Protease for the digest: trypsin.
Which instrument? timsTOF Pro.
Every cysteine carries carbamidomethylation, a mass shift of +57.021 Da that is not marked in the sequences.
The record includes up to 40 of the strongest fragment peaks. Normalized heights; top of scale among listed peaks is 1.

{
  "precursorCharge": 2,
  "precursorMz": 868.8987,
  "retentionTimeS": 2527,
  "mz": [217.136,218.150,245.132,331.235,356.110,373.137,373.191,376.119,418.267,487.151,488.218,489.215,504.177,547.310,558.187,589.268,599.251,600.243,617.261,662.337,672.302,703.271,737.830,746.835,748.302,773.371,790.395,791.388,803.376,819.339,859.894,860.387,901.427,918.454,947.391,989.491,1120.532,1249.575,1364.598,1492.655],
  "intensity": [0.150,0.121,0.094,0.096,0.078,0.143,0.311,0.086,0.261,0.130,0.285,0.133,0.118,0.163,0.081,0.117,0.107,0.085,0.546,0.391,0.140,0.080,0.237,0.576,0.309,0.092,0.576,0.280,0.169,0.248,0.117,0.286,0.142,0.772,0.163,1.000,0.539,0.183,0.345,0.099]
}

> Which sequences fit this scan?
MLQDEMAQQDESIAK (confidence 0.99)

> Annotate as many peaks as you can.
  218.150 y2+ +AK
  331.235 y3+ +I
  418.267 y4+ +S
  547.310 y5+ +E
  662.337 y6+ +D
  790.395 y7+ +Q
  918.454 y8+ +Q
  989.491 y9+ +A
  1120.532 y10+ +M
  1249.575 y11+ +E
  1364.598 y12+ +D
  1492.655 y13+ +Q
  746.835 y13++
  803.376 y14++ +L
  245.132 b2+ +ML
  373.191 b3+ +Q
  488.218 b4+ +D
  617.261 b5+ +E
  748.302 b6+ +M
  819.339 b7+ +A
  947.391 b8+ +Q
  773.371 y7-NH3+
  901.427 y8-NH3+
  737.830 y13-H2O++
  599.251 b5-H2O+
  217.136 a2+
  589.268 a5+
  859.894 p-H2O++
  860.387 p-NH3++
  373.137 internal QDE
  376.119 internal DEM
  504.177 internal QDEM

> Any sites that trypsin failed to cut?
None present.

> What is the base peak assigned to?
The ion at m/z 989.491 is y9+, corresponding to the last 9 residues (AQQDESIAK), charge 1+.

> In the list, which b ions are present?
b2, b3, b4, b5, b6, b7 and b8.

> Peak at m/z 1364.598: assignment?
m/z 1364.598: y12+, the last 12 residues (DEMAQQDESIAK), charge 1+.